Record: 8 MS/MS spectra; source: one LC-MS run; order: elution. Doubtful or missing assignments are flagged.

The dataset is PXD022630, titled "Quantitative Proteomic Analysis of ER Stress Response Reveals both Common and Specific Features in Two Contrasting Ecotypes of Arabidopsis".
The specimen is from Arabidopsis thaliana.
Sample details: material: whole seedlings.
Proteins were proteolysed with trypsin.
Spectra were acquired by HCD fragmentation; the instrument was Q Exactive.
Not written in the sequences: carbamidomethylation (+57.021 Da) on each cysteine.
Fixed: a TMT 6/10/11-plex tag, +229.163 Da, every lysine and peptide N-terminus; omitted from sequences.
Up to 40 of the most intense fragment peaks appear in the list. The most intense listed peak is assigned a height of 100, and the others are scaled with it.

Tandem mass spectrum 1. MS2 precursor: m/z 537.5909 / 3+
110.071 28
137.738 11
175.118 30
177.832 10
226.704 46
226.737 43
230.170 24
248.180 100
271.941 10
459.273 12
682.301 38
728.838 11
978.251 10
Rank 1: unassigned

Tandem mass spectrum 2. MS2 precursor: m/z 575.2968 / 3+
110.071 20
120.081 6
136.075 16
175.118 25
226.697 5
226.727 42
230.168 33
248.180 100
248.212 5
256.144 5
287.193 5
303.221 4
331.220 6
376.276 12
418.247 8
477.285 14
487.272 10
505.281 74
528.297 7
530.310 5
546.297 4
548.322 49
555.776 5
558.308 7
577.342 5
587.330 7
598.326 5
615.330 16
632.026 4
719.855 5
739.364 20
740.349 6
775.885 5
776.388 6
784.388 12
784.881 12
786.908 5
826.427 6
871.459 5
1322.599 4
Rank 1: unidentified

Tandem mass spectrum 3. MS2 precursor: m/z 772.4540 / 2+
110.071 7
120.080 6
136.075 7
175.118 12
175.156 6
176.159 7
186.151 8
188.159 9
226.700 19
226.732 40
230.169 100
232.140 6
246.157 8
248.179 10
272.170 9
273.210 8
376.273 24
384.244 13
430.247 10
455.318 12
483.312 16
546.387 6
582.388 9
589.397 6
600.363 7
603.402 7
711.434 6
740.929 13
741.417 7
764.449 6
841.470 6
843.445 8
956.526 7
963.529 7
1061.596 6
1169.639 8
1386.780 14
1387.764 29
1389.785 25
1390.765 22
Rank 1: none found

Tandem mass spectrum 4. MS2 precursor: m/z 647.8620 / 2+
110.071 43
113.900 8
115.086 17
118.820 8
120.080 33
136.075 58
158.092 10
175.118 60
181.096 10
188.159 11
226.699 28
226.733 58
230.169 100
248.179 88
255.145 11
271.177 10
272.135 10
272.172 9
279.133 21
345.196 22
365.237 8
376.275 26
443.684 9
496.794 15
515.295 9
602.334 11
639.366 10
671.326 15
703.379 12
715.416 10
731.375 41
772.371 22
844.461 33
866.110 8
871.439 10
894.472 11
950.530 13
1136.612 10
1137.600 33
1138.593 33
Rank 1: DVASELYLR (fairly high, 95%)
Assigned peaks:
ion	m/z
Imm-Y	136.08
y1-NH3	158.09
y1	175.12
cleaved tag	230.17
y2-NH3	271.18
b1	345.20
b3	515.30
b4	602.33
a5	703.38
b5	731.38
b6	844.46
y8	950.53

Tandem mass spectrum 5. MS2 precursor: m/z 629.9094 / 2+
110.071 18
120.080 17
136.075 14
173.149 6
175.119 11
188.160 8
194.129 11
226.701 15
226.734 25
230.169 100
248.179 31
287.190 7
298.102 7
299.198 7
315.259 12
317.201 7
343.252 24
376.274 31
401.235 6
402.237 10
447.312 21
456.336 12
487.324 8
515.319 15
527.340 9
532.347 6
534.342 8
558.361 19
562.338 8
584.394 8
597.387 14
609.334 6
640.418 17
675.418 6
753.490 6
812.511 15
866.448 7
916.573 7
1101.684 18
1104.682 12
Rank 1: LLQLDAK (fairly high, 95%)
Assigned peaks:
ion	m/z
cleaved tag	230.17
a1	315.26
b1	343.25
y1	376.27
y5++	402.24
y2	447.31
b2	456.34
y3	562.34
b3	584.39
y4	675.42
b5	812.51
y6	916.57

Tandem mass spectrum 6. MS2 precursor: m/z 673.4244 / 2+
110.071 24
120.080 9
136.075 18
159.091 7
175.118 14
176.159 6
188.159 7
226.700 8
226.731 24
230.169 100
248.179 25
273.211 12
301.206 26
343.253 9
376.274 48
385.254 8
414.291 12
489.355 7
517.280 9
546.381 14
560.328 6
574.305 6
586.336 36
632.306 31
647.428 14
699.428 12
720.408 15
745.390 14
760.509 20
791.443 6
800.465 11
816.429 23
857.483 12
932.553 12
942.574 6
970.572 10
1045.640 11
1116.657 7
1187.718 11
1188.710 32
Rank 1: ALGDLTGIK (fairly high, 95%)
Assigned peaks:
ion	m/z
cleaved tag	230.17
a1	273.21
b1	301.21
y1	376.27
b2	414.29
y2	489.36
y3	546.38
b4	586.34
y4	647.43
b5	699.43
y5	760.51
b6	800.47
b7	857.48
y7	932.55
a8	942.57
b8	970.57
y8	1045.64

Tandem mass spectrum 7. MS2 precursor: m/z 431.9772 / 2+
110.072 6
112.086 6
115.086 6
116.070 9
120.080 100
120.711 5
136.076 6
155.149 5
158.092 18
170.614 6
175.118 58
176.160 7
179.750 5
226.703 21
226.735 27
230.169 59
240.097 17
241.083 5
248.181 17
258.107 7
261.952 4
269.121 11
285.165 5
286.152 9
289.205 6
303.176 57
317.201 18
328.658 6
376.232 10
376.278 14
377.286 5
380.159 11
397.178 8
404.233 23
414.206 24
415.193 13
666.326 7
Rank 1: none found

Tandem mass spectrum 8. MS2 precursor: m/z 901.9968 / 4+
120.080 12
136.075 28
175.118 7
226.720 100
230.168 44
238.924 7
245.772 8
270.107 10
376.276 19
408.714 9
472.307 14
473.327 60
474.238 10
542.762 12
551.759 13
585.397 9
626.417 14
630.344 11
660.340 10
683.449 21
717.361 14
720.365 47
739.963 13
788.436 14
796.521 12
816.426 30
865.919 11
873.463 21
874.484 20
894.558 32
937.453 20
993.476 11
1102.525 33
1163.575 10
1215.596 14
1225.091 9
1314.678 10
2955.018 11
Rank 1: EDVSGVGNGGIVAEEEIELLNKPNPLPK (fairly high, 90%)
Assigned peaks:
ion	m/z
cleaved tag	230.17
y1	376.28
y2	473.33
b2	474.24
internal LNK	585.40
y7++	626.42
b4	660.34
y4	683.45
b5	717.36
y9++	739.96
a6	788.44
y10++	796.52
b6	816.43
b7	873.46
y6	894.56